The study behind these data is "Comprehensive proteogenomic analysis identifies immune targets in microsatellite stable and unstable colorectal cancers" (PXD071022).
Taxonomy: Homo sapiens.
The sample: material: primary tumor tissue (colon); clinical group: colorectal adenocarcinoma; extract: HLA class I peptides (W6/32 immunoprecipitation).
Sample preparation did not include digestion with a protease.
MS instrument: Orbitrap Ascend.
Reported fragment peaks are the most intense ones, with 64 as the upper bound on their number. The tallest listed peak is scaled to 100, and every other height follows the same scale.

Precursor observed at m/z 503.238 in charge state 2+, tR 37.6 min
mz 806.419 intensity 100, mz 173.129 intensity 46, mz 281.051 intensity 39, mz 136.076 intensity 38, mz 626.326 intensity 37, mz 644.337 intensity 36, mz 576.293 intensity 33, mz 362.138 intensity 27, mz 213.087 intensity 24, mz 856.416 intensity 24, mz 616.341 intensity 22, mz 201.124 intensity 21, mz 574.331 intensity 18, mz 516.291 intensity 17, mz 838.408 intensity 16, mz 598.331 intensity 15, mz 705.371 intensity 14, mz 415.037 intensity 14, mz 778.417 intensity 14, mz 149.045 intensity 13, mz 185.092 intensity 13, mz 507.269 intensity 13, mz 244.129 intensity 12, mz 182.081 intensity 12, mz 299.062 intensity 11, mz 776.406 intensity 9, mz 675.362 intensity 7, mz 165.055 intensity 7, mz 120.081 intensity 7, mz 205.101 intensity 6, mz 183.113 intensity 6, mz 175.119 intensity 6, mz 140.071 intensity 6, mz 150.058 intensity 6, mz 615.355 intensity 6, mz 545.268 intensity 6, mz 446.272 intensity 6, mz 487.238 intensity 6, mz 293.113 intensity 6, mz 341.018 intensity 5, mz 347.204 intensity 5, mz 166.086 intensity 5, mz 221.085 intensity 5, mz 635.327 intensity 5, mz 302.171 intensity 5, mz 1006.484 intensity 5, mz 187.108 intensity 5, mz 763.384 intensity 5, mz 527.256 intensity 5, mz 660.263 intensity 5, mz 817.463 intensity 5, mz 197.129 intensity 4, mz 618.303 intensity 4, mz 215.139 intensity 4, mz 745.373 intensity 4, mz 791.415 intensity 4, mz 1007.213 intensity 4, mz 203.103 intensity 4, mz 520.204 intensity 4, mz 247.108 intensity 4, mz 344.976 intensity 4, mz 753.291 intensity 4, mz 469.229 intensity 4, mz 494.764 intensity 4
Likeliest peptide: ETARSVPDM 90%
Mods: none
Calculated monoisotopic mass: 1004.4597 Da
Matched intensity: 25%
Bond coverage: 3 of 8
Protein: Protein c-Fos (FOS, P01100)
Taxon: Homo sapiens
Stretches of unproven order: E1-S5, P7-D8
What each peak is: 150.058 is y1 | 203.103 is a2 | 213.087 is b2-H2O | 362.138 is y3 | 527.256 is b5-H2O | 545.268 is b5 | 616.341 is a6 | 626.326 is b6-H2O | 644.337 is b6 | 838.408 is b8-H2O | 856.416 is b8
Probable second peptide in the scan: TVTMQVTAR (2+), giving 175.119 is y1 | 201.124 is b2 | 302.171 is b3 | 347.204 is y3 | 446.272 is y4 | 574.331 is y5 | 705.371 is y6 | 806.419 is y7